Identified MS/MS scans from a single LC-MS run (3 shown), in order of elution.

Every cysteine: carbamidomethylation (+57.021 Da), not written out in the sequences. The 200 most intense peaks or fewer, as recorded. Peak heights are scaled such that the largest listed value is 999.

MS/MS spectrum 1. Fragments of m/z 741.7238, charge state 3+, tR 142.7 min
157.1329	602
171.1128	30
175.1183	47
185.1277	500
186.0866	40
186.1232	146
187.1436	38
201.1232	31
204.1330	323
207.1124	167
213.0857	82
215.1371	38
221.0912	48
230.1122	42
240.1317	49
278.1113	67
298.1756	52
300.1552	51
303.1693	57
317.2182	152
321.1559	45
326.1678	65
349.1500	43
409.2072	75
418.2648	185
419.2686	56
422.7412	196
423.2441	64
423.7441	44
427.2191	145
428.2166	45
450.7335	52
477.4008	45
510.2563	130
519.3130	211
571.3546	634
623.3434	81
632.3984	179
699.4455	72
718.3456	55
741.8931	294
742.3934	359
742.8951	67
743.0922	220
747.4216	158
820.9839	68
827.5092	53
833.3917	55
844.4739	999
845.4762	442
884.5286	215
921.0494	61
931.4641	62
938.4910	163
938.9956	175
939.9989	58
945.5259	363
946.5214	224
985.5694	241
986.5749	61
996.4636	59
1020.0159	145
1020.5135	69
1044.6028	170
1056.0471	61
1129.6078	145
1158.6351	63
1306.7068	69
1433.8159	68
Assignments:
| m/z | ion |
|---|---|
| 157.1329 | a2+ |
| 171.1128 | int LG |
| 185.1277 | b2+ |
| 186.0866 | int GGA |
| 186.1232 | y2-H2O+ |
| 187.1436 | int LT-CO |
| 201.1232 | y4-NH3++ |
| 204.1330 | y2+ |
| 213.0857 | int PD |
| 215.1371 | int LT |
| 221.0912 | int YG |
| 278.1113 | int YGG |
| 298.1756 | int VTP |
| 317.2182 | y3+ |
| 326.1678 | int PDL |
| 349.1500 | int AYGG |
| 418.2648 | y4+ |
| 419.2686 | y4+ isotope |
| 422.7412 | y8++ |
| 423.2441 | y8++ isotope |
| 423.7441 | y8++ 2nd isotope |
| 427.2191 | int TPDL |
| 450.7335 | b9-H2O++ |
| 519.3130 | y5+ |
| 632.3984 | y6+ |
| 747.4216 | y7+ |
| 844.4739 | y8+ |
| 845.4762 | y8+ isotope |
| 938.4910 | y18++ |
| 938.9956 | y18++ isotope |
| 945.5259 | y9+ |
| 946.5214 | y9+ isotope |
| 1020.0159 | y19++ |
| 1020.5135 | y19++ isotope |
| 1158.6351 | y11+ |
Match: IAYGGAQEKFNVTPDLTTLGK [confident]
Mods: none
Calculated mass: 2222.1583 Da
Error: -3.9 ppm
Bond coverage: 11 of 20
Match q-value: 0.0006
Measured neutral mass: 2222.150 Da

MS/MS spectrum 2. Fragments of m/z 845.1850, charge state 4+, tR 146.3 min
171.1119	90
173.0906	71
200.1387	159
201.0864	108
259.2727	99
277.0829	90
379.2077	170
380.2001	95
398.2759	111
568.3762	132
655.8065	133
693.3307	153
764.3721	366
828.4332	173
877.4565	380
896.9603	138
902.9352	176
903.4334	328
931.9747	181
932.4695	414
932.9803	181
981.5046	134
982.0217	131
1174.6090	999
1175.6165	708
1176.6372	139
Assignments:
| m/z | ion |
|---|---|
| 171.1119 | int GI |
| 173.0906 | int AE-CO |
| 200.1387 | b2+ |
| 201.0864 | int AE |
| 277.0829 | int M(+15.99)E |
| 379.2077 | y3+ |
| 398.2759 | b4+ |
| 568.3762 | b6+ |
| 693.3307 | y6+ |
| 764.3721 | y7+ |
| 877.4565 | y8+ |
| 931.9747 | y18++ |
| 981.5046 | b19++ |
| 1174.6090 | y11+ |
| 1175.6165 | y11+ isotope |
Match: AKVVGIDLGTTNSCVAVM(+15.99)EGGKPTVIANAEGFR [probable]
Mods: oxidation on M18
Calculated mass: 3376.7119 Da
Error: -0.3 ppm
Bond coverage: 10 of 32
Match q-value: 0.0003
Measured neutral mass: 3376.711 Da

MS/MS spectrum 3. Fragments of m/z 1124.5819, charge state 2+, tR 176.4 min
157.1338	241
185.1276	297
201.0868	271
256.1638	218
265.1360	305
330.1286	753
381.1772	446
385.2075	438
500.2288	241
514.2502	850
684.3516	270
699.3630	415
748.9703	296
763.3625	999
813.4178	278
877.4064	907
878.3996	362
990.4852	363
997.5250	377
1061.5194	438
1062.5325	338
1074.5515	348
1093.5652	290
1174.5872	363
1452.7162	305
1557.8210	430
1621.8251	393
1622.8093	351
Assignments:
| m/z | ion |
|---|---|
| 157.1338 | a2+ |
| 185.1276 | b2+ |
| 201.0868 | int AE |
| 256.1638 | b3+ |
| 330.1286 | int AEE |
| 381.1772 | y3+ |
| 385.2075 | b4+ |
| 514.2502 | b5+ |
| 684.3516 | b7+ |
| 699.3630 | y7-CH4SO+ |
| 763.3625 | y7+ |
| 877.4064 | y8+ |
| 990.4852 | y9+ |
| 997.5250 | y10-CH4SO+ |
| 1061.5194 | y10+ |
| 1074.5515 | b10+ |
| 1174.5872 | y11+ |
| 1557.8210 | y15-CH4SO+ |
| 1621.8251 | y15+ |
Match: AIAEELGLNYIAINGPEVM(+15.99)SK [confident]
Mods: oxidation on M19
Calculated mass: 2247.1457 Da
Error: +1.6 ppm
Bond coverage: 12 of 20
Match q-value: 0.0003
Measured neutral mass: 2247.149 Da

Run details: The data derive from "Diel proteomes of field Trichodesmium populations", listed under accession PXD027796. Field populations of the nitrogen-fixing cyanobacterium Trichodesmium were sampled over a diel cycle in the subtropical Atlantic to follow day-night oscillations of the proteome. Colonies were collected in biological triplicate at several time points, and the study asks how photosynthesis and nitrogen fixation can occur together during the day. Sample details: organism: Trichodesmium; material: colonies of mixed morphology; setting: open ocean surface, subtropical Atlantic; extract: SDS protein extract, tryptic digest. Enzyme: trypsin. MS instrument: Q Exactive HF.